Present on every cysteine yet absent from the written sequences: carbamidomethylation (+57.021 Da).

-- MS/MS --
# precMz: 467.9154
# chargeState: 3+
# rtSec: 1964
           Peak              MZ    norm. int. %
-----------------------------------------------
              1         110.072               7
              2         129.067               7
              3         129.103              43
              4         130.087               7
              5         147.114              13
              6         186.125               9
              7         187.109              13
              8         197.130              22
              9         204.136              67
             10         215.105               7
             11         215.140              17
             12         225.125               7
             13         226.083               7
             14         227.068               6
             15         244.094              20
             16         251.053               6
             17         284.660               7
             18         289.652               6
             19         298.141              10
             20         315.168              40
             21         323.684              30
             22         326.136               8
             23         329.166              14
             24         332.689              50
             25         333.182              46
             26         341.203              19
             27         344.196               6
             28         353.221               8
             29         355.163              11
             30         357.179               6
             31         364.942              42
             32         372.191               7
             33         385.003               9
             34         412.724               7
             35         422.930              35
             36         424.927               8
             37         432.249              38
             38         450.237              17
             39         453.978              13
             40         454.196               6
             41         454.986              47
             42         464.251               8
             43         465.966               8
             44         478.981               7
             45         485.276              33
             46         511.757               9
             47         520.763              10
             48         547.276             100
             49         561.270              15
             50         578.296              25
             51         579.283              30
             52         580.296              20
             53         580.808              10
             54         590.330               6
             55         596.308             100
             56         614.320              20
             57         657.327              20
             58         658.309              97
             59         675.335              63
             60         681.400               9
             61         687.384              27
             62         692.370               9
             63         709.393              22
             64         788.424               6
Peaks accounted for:
mz,ion
129.103,y1-18
130.087,y1-17
147.114,y1
186.125,y2-18
187.109,y2-17
204.136,y2
215.105,int(DV)
215.140,a2
225.125,b2-18
244.094,int(DQ)
315.168,y3-18
329.166,y6-18^2
333.182,y3
353.221,b3-18
357.179,int(DQI)
372.191,int(KDQ)
432.249,y4
485.276,int(LKDQ)
547.276,y5
596.308,b5-18
614.320,b5
657.327,y6-18
658.309,y6-17
675.335,y6
709.393,b6-18
788.424,y7
What it could be:
#1 ELKDQIQDVEGK (0.99)
Molecular formula: C59H100N16O23 | Precursor error: +6.9 ppm | Matched intensity: 59% | Bonds covered: 7 of 11 | Source protein: Leucine-rich repeat flightless-interacting protein 1 (LRRFIP1, Q32MZ4) | Residues: 141-152 | Protein's organism: Homo sapiens | Precursor neutral mass: 1400.724 Da

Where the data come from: Sample: Homo sapiens. The fragmentation method was HCD.